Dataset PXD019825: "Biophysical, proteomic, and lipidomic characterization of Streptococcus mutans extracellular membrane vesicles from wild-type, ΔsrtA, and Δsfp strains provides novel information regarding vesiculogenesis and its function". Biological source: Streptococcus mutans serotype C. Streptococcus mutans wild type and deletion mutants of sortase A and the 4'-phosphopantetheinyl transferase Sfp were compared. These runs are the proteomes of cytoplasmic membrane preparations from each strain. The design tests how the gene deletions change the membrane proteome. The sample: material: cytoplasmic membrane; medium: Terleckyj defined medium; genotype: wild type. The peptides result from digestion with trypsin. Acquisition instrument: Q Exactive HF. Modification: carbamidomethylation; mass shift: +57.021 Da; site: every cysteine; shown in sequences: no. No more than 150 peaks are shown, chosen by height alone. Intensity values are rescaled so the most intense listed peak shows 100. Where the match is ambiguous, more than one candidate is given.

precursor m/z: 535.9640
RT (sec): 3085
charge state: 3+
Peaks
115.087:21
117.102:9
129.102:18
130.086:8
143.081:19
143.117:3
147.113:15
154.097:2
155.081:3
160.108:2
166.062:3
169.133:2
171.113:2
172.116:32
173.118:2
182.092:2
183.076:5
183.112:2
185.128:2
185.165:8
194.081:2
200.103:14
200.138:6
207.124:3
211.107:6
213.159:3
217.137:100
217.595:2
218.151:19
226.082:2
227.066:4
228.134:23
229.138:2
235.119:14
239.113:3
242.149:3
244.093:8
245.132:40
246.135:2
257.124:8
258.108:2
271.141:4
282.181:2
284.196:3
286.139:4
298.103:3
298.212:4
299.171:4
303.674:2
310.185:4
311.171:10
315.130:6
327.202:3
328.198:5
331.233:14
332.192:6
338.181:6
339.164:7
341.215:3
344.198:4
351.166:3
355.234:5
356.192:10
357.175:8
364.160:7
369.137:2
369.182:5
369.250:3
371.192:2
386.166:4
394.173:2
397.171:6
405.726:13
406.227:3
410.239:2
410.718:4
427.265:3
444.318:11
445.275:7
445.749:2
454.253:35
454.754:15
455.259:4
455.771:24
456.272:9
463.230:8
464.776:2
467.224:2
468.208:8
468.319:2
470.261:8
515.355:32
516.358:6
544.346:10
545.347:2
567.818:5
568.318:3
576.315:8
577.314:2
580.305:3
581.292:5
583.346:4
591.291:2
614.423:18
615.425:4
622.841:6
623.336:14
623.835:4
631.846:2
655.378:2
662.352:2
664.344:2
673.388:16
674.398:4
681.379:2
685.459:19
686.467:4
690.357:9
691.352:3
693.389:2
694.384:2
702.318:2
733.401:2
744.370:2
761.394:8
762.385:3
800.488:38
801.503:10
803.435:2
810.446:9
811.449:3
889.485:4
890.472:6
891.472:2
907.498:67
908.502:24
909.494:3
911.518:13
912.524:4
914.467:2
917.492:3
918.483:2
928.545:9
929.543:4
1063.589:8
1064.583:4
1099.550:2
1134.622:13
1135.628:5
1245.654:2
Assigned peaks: 147.113 y1 +K, 218.151 y2 +A, 332.192 y3 +N, 445.275 y4 +L, 544.346 y5 +V, 673.388 y6 +E, 810.446 y7 +H, 405.726 y7 2+, 907.498 y8 +P, 454.253 y8 2+, 1063.589 y10 +GV, 1134.622 y11 +A, 567.818 y11 2+, 631.846 y12 2+ +Q, 681.379 y13 2+ +V, 245.132 b2 +ML, 344.198 b3 +V, 129.102 y1-H2O, 130.086 y1-NH3, 200.138 y2-H2O, 427.265 y4-H2O, 655.378 y6-H2O, 889.485 y8-H2O, 890.472 y8-NH3, 1245.654 y12-NH3, 622.841 y12-H2O 2+, 623.336 y12-NH3 2+, 217.137 a2, 185.165 int. LV-CO, 200.103 int. QA, 207.124 int. PH-CO, 213.159 int. LV, 228.134 int. VQ, 235.119 int. PH, 257.124 int. QAG, 299.171 int. VQA, 327.202 int. VLN, 356.192 int. VQAG, 364.160 int. PHE, 463.230 int. VPHE, 576.315 int. PHEVL, 690.357 int. PHEVLN, 229.138 int. VQ isotope, 246.135 b2 isotope, 406.227 y7 2+ isotope, 454.754 y8 2+ isotope, 455.259 y8 2+ 2nd isotope, 545.347 y5 isotope, 568.318 y11 2+ isotope, 577.314 int. PHEVL isotope, 623.835 y12-NH3 2+ isotope, 674.398 y6 isotope, 811.449 y7 isotope, 891.472 y8-NH3 isotope, 908.502 y8 isotope, 1064.583 y10 isotope, 1135.628 y11 isotope
Proposed sequence: MLVQAGVPHEVLNAK [99%]
Modified residues: none
Chemical formula: C71H120N20O20S
Mass error: -0.4 ppm
Bonds covered: 12 of 14
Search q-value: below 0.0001
Measured neutral mass: 1604.870 Da